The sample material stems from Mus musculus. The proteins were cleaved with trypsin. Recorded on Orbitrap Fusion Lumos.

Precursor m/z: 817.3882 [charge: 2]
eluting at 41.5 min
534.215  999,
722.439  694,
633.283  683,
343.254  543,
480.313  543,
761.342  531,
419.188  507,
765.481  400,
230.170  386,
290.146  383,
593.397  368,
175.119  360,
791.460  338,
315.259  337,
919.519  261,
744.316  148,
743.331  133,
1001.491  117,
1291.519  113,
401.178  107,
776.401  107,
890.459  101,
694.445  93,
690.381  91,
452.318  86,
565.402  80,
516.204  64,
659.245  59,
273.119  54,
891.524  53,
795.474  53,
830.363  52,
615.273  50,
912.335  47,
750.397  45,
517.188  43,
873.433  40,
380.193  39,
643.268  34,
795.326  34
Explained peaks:
- y1, 175.119
- intact tag, 230.170
- y2-NH3, 273.119
- y2, 290.146
- a1, 315.259
- b1, 343.254
- int(HLE), 380.193
- y3-H2O, 401.178
- y3, 419.188
- a2, 452.318
- b2, 480.313
- y4-H2O, 516.204
- y4-NH3, 517.188
- y4, 534.215
- a3, 565.402
- b3, 593.397
- y5-H2O, 615.273
- y5, 633.283
- a4, 694.445
- b4, 722.439
- y6-H2O, 743.331
- y6-NH3, 744.316
- y6, 761.342
- b5, 873.433
- y7, 912.335
- b6, 1001.491
- y10, 1291.519
Candidate peptides:
- [TMT6plex]-IHLEC[Trioxidation]QVDEDR [90%]
Mods: a TMT 6/10/11-plex tag on the N-terminus and trioxidation on C5 | Calculated monoisotopic mass: 1632.7616 Da | Error: +0.1 ppm | Matched intensity: 82% | Bonds covered: 10 of 10 | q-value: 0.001 | From protein: Titin (Ttn, A2ASS6) | Protein positions: 4549-4559